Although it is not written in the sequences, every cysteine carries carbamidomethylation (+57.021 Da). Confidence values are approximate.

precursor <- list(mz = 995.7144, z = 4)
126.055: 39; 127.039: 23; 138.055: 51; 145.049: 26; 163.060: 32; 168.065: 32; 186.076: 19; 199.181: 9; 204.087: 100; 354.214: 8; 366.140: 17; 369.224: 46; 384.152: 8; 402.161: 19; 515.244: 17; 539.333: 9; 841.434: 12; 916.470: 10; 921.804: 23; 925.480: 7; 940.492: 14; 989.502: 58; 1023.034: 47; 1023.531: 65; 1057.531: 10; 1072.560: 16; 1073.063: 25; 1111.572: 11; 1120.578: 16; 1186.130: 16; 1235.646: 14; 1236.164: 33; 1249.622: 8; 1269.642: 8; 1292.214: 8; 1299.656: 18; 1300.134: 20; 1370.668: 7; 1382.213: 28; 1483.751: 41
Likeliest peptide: unknown

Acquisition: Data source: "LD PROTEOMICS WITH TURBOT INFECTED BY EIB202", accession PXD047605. Sample: Scophthalmus maximus. Recorded for this sample: material: liver lipid droplets; time: 48 hours post-injection; treatment: PBS injection (control). Cleaved with trypsin. Recorded with HCD fragmentation (instrument: Q Exactive HF).